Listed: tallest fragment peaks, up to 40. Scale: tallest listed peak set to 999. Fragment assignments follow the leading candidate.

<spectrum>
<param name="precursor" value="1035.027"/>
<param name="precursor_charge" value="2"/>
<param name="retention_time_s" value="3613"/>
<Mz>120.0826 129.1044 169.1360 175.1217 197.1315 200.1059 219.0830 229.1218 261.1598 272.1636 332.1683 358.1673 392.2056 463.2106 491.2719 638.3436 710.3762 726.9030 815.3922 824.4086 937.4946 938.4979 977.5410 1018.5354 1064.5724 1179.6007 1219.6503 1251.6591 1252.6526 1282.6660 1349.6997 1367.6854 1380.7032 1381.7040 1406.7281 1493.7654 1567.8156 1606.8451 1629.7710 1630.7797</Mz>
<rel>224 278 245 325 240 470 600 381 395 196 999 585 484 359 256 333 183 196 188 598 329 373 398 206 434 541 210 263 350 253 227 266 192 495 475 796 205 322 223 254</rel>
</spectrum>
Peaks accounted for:
y1	175.1217
y6	710.3762
y9	977.5410
y10	1064.5724
y11	1179.6007
y13	1349.6997
y14	1406.7281
y15	1493.7654
y16	1606.8451
b2	219.0830
b3	332.1683
b4	463.2106
Candidates, best first:
1. AM(ox)LMLSGGIDSPVAGYLAMR | 99%
Mods: oxidation on M2
Elemental formula: C89H149N23O27S3
Calculated mass: 2068.0155 Da
Matched intensity: 39%
Bond coverage: 11 of 19
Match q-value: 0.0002
Residues whose order the peaks leave open: A1-M2, G8-I9, P12-A14, G15-M19

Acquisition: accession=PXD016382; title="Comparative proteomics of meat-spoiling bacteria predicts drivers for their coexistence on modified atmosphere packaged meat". Cleavage enzyme: trypsin. MS2 spectra: HCD, acquired on Q Exactive HF-X.